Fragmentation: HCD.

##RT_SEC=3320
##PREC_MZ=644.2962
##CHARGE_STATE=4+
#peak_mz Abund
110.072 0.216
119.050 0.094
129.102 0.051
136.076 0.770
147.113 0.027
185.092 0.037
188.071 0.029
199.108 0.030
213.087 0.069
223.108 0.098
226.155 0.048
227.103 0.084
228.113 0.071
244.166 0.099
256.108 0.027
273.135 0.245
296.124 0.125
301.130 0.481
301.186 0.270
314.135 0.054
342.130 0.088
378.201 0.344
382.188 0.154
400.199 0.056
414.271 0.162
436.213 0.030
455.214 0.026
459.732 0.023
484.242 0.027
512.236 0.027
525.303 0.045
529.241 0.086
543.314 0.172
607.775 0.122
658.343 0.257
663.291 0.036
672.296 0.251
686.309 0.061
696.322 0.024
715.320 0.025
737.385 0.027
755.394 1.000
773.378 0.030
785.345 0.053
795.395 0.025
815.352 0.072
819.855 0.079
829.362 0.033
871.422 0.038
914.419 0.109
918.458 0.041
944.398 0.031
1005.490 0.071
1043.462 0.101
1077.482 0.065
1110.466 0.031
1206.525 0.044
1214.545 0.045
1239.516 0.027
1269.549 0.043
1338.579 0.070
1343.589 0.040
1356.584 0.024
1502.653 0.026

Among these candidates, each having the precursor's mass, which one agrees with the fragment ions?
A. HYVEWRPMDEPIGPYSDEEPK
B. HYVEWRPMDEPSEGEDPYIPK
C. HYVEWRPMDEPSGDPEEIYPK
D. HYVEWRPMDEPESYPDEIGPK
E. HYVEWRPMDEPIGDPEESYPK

D
A count of matched b and y ions gives 12 for A, 14 for B, 12 for C, 22 for D and 12 for E.

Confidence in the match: firm
Peak identities:
- y7, 755.394
- Imm-Y, 136.076
- b2, 301.130
- y7^2+, 378.201
- y3, 301.186
- y6, 658.343
- b10^2+, 672.296
- a2, 273.135
- Imm-H, 110.072
- y5, 543.314
- y4, 414.271
- b3-H2O, 382.188
- internal PES-H2O, 296.124
- b9^2+, 607.775
- y2, 244.166
- internal DEP, 342.130
- b4, 529.241
- internal EP, 227.103
- b13-H2O^2+, 819.855
- y9, 1005.490
- internal PD, 213.087
- b3, 400.199
- internal PES, 314.135
- b12^2+, 785.345
- y1-H2O, 129.102
- y2-H2O, 226.155
- b9, 1214.545
- y5-H2O, 525.303
- y8, 918.458
- b10, 1343.589
- b6, 871.422
- internal PD-CO, 185.092
- b10-H2O^2+, 663.291
- internal EP-CO, 199.108
- b6^2+, 436.213
- y7-H2O, 737.385
- y1, 147.113
- internal PDEIG, 512.236
- internal PDEI, 455.214
- b5, 715.320
- y8^2+, 459.732